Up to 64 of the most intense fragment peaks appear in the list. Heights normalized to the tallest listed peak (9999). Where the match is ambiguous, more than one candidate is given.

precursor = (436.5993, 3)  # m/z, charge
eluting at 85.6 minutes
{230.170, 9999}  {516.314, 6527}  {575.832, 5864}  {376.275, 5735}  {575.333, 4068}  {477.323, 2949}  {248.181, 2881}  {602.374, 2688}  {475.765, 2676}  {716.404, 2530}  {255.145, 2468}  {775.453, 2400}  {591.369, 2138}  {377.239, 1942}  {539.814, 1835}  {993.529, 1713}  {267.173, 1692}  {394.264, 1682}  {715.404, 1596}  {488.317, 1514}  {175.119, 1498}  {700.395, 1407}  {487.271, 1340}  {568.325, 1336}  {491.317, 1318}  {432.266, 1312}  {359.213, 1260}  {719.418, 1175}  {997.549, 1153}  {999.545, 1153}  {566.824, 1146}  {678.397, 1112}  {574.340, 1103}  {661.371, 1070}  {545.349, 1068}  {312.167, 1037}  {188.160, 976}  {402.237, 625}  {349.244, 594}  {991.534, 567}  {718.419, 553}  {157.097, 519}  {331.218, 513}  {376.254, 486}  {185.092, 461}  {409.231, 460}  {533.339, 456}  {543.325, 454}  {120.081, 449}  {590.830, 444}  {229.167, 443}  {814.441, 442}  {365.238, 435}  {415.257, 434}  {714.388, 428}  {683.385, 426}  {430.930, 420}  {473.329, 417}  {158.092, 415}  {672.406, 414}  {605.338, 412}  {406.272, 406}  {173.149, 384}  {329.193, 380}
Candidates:
* [TMT6plex]-FRPSNTK[TMT6plex]	firm
Mass error: -0.2 ppm
Source protein: Wings apart-like protein homolog (WAPL, Q7Z5K2)
Taxon: Homo sapiens
Annotated peaks: whole tag at 230.170, b2-NH3 at 516.314, y1 at 376.275, y2 at 477.323, y5 at 775.453, y3 at 591.369, b1 at 377.239, b2 2+ at 267.173, b4-NH3 at 700.395, b4 2+ at 359.213, y4 at 678.397, y3-NH3 at 574.340, y4-NH3 at 661.371, a1 at 349.244, b2 at 533.339, imm. F at 120.081, b5-NH3 at 814.441

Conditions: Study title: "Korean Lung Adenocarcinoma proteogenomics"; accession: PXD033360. Sampled organism(s): Homo sapiens. The sample: material: lung tissue; clinical group: never-smoker lung adenocarcinoma without EGFR or ALK alteration; extract: tryptic peptides, high-pH reversed-phase fraction, global proteome; fraction: 19. The proteins had been digested by trypsin. The instrument was Q Exactive, and the fragmentation method was HCD.